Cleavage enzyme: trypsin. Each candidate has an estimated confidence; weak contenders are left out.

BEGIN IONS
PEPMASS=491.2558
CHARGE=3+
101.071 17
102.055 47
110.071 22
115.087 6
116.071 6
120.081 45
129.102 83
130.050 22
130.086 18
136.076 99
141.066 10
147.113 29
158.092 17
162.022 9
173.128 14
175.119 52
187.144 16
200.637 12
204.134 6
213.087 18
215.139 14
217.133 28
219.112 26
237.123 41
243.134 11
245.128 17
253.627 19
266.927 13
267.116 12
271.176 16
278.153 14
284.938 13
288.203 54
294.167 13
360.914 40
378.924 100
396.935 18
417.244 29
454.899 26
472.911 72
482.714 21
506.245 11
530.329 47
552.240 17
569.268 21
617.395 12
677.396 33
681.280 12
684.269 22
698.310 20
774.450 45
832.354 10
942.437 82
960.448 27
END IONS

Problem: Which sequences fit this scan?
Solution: {"KPDNNEPFIELR": "very high"}

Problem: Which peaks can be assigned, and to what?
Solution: 175.12 y(1), 288.20 y(2), 417.24 y(3), 530.33 y(4), 677.40 y(5), 774.45 y(6), 569.27 b(5), 698.31 b(6), 942.44 b(8), 158.09 y(1)-NH3, 271.18 y(2)-NH3, 219.11 b(4)-H2O++, 552.24 b(5)-NH3, 681.28 b(6)-NH3, 102.06 Imm-E, 120.08 Imm-F

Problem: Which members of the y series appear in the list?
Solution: y1, y2, y3, y4, y5 and y6.

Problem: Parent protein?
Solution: CXC chemokine RTCK1 (Ppbp, A6KKE5), residues 38 to 49.